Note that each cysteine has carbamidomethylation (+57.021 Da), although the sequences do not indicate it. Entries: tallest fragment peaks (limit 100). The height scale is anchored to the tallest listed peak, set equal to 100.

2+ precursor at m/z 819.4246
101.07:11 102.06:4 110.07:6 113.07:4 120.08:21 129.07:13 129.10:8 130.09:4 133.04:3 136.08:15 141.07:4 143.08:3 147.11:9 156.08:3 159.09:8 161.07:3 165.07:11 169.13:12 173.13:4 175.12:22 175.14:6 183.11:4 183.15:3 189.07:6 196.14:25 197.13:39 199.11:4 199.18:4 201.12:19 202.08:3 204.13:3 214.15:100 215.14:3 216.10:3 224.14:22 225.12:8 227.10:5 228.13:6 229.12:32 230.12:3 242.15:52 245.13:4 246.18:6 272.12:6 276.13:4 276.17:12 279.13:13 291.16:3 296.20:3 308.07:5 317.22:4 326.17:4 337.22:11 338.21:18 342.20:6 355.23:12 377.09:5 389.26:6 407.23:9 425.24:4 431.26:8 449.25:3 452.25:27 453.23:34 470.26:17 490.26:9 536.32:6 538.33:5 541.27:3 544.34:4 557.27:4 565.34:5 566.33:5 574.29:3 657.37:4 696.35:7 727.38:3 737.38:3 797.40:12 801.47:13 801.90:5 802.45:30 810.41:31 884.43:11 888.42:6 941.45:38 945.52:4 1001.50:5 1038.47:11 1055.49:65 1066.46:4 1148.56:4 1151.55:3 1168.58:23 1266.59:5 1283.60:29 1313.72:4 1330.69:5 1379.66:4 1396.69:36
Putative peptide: QILDINGSTCFLTR, 90%
Modifications: only the fixed ones | Share of listed intensity explained: 66% | Bonds covered: 11 of 13 | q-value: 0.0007 | Measured neutral mass: 1636.835 Da | Termini: one end was not made by the enzyme | Order not shown by the fragments: Q1-I2, F11-L12
Fragment matches:
- 101.07: a1+
- 120.08: immonium F
- 133.04: immonium C(cam)
- 175.12: y1+
- 197.13: int LT-H2O
- 201.12: int LD-CO
- 214.15: a2+
- 215.14: int LT
- 224.14: b2-H2O+
- 225.12: b2-NH3+
- 228.13: int IN
- 229.12: int LD
- 242.15: b2+
- 276.17: y2+
- 337.22: b3-H2O+
- 338.21: b3-NH3+
- 342.20: int ILD
- 355.23: b3+
- 452.25: b4-H2O+
- 453.23: b4-NH3+
- 470.26: b4+
- 536.32: y4+
- 565.34: b5-H2O+
- 696.35: y5+
- 737.38: b7-NH3+
- 797.40: y6+
- 810.41: prec-H2O++
- 884.43: y7+
- 941.45: y8+
- 1038.47: y9-NH3+
- 1055.49: y9+
- 1151.55: y10-NH3+
- 1168.58: y10+
- 1266.59: y11-NH3+
- 1283.60: y11+
- 1379.66: y12-NH3+
- 1396.69: y12+

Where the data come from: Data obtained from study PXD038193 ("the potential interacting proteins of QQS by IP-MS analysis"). Sample: Arabidopsis thaliana. For digestion, trypsin was used. MS instrument: LTQ | fragmentation: HCD.